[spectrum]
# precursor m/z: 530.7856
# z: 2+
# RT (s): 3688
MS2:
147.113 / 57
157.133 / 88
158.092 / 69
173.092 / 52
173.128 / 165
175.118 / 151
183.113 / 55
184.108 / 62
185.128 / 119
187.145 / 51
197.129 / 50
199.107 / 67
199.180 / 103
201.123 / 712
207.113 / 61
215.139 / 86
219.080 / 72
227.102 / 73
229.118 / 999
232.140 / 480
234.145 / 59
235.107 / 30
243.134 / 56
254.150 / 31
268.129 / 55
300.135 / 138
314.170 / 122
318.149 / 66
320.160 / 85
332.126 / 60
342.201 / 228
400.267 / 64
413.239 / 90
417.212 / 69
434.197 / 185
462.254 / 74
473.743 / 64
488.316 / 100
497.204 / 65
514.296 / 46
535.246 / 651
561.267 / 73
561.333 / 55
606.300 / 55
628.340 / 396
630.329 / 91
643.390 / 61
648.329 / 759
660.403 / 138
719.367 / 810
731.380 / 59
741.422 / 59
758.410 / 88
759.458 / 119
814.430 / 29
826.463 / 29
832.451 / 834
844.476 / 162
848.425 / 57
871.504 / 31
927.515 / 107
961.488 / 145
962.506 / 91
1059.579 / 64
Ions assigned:
157.133 → internal LA-CO
158.092 → y1-NH3
175.118 → y1
185.128 → internal LA
187.145 → internal LT-CO
197.129 → internal LT-H2O
201.123 → a2
215.139 → internal LT
229.118 → b2
232.140 → y2
243.134 → internal EL
268.129 → y5++
314.170 → internal ELA
342.201 → b3
413.239 → b4
434.197 → y4
535.246 → y5
648.329 → y6
719.367 → y7
832.451 → y8
961.488 → y9
First choice: VELALTSDGR 99%
Formula: C44H77N13O17; Calculated monoisotopic mass: 1059.5560 Da; Precursor mass error: +0.6 ppm; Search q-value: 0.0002; Neutral mass: 1059.557 Da

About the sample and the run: Taxonomy: Rattus norvegicus. Conditions of this sample: material: beta cell line (insulinoma cells); extract: anti-FLAG co-immunoprecipitate, on-bead tryptic digest. The digesting enzyme was trypsin. Run on Q Exactive, fragmented with HCD.